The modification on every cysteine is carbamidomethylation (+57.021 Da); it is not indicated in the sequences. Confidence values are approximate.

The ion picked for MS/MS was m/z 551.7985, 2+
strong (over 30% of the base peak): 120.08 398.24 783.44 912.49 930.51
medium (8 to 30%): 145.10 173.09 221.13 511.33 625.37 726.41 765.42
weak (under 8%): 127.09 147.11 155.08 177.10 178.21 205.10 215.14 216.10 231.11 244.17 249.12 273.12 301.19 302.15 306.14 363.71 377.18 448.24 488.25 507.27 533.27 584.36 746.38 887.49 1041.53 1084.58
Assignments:
m/z 147.11: y1+ +K
m/z 244.17: y2+ +P
m/z 301.19: y3+ +G
m/z 398.24: y4+ +P
m/z 511.33: y5+ +L
m/z 625.37: y6+ +N
m/z 726.41: y7+ +T
m/z 363.71: y7++
m/z 783.44: y8+ +G
m/z 930.51: y9+ +F
m/z 173.09: b2+ +AT
m/z 377.18: b4+ +FG
m/z 765.42: y8-H2O+
m/z 912.49: y9-H2O+
m/z 507.27: y10-H2O++
m/z 155.08: b2-H2O+
m/z 302.15: b3-H2O+
m/z 145.10: a2+
m/z 177.10: internal-FG-CO
m/z 205.10: internal-FG
m/z 216.10: internal-TN
m/z 221.13: internal-TF-CO
m/z 231.11: internal-TF-H2O
m/z 249.12: internal-TF
m/z 273.12: internal-GTN
m/z 306.14: internal-TFG
m/z 120.08: immonium F
Best hit: ATFGTNLPGPK
Assignment confidence: very high, 99%
Other candidates: nothing close
Molecular formula: C50H79N13O15 | Monoisotopic mass: 1101.5819 Da | Explained intensity: 96% | Backbone bonds with an ion: 9 of 10 | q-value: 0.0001 | Protein's organism: Trichoplusia ni | Precursor neutral mass: 1101.582 Da | Order taken from the database: A1-T2

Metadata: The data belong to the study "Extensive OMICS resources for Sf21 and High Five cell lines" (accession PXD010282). Organisms in this study: Spodoptera frugiperda and Trichoplusia ni. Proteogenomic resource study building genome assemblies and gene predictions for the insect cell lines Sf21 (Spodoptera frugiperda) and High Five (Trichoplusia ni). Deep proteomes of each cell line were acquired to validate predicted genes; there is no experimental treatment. Sample details: strain: High Five; material: cells; extract: tryptic peptides, high pH reversed-phase prefractionated; method: MaxQuant Andromeda peak list, HCD FTMS. Proteins were cut into peptides with trypsin. Multiply charged fragments may be listed at their singly charged m/z, since the data were charge-deconvoluted.